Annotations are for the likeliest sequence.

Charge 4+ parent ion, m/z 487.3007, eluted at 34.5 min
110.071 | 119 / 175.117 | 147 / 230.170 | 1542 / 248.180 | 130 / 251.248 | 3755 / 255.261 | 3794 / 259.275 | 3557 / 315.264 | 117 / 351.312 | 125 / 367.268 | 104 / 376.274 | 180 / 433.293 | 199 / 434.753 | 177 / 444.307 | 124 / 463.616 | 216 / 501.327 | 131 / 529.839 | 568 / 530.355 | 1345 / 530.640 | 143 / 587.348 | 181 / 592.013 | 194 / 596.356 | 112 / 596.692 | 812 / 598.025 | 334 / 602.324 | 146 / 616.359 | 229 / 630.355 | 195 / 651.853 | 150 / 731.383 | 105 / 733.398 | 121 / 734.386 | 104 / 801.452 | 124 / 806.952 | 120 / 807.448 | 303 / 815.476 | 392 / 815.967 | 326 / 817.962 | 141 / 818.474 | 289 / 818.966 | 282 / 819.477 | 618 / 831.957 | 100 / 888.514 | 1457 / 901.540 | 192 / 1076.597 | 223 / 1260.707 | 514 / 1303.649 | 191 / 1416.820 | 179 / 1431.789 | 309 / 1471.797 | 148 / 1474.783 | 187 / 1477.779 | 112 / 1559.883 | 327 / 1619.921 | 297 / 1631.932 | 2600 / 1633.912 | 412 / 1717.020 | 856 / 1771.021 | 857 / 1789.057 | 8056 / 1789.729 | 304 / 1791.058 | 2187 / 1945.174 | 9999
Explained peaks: cleaved tag = 230.170, y1 = 376.274, y2 = 433.293, y4²⁺ = 444.307, y5²⁺ = 501.327, y6²⁺ = 529.839, y3 = 530.355, y7²⁺ = 587.348, b4 = 888.514, b7 = 1416.820
Rank 1: (+229.16)-GK(+229.16)EDGNK(+229.16)PGK(+229.16), highly likely, 90%
Modifications: a TMT 6/10/11-plex tag on the N-terminus, a TMT 6/10/11-plex tag on K2, a TMT 6/10/11-plex tag on K7 and a TMT 6/10/11-plex tag on K10; Molecular formula: C74[13C]16H152N18[15N]4O24; Calculated monoisotopic mass: 1945.1768 Da; Precursor error: -1.6 ppm; Explained intensity: 12%; Cleavages seen: 7 of 9; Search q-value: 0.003; Protein: Immunoglobulin G-binding protein A (spa, P38507); Species: Staphylococcus aureus; Stretches of unproven order: G1-E3

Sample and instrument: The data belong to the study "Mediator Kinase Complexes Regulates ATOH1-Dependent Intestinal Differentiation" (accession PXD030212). The biological source of the sample is Mus musculus. The proteins were cleaved with trypsin. Source instrument: Orbitrap Exploris 480.